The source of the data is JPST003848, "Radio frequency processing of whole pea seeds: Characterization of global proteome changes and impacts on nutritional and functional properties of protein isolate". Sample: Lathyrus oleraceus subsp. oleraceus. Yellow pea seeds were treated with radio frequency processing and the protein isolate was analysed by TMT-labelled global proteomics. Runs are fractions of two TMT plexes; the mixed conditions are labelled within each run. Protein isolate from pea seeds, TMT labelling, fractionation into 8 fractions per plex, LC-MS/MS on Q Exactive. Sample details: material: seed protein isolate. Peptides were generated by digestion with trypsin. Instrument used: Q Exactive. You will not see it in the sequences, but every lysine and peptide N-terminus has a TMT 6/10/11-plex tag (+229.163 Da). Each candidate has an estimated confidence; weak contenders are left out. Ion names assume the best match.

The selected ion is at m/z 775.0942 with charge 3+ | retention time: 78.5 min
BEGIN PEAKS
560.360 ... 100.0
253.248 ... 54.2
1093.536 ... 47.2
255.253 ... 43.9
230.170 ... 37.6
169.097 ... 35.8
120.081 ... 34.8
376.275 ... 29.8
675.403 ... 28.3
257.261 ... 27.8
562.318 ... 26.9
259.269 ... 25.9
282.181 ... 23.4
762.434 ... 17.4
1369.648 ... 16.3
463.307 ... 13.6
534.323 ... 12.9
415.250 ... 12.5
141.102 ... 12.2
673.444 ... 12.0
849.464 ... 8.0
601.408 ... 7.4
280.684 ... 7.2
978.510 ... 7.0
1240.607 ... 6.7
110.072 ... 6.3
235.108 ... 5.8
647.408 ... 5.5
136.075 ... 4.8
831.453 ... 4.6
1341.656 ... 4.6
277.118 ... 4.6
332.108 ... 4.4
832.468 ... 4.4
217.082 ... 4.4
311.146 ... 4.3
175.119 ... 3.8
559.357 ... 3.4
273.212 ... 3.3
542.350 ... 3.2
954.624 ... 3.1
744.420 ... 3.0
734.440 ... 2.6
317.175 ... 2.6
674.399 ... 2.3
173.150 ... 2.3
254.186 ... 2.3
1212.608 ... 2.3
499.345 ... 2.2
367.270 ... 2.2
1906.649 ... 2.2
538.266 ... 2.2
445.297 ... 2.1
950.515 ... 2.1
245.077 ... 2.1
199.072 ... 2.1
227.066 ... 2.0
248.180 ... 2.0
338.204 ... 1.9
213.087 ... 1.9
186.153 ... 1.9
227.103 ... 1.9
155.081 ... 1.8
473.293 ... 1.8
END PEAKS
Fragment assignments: y1 +K = 376.275, y2 +S = 463.307, y3 +P = 560.360, y3++ = 280.684, y4 +I = 673.444, y7 +PAL = 954.624, b2 +AN = 415.250, b3 +F = 562.318, b4 +L = 675.403, b5 +S = 762.434, b6 +S = 849.464, b7 +E = 978.510, b8 +D = 1093.536, b9 +F = 1240.607, b10 +E = 1369.648, y2-H2O = 445.297, y3-H2O = 542.350, b5-H2O = 744.420, b6-H2O = 831.453, a1 = 273.212, a3 = 534.323, a4 = 647.408, a5 = 734.440, a7 = 950.515, a9 = 1212.608, a10 = 1341.656, internal PA-CO = 141.102, internal PA = 169.097, internal SE-H2O = 199.072, internal SE = 217.082, internal ED-H2O = 227.066, internal EP = 227.103, internal ED = 245.077, internal FE = 277.118, internal PAL = 282.181, internal SED = 332.108, immonium F = 120.081, tag ion = 230.170
Top candidate: ANFLSSEDFEPALIPSK
Match confidence: very strong
Modified residues: only the fixed ones
Elemental formula: C101[13C]8H169N21[15N]2O32
Calculated mass: 2322.2513 Da
Intensity explained: 71%
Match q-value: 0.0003
Residues whose order the peaks leave open: A1-N2, P11-L13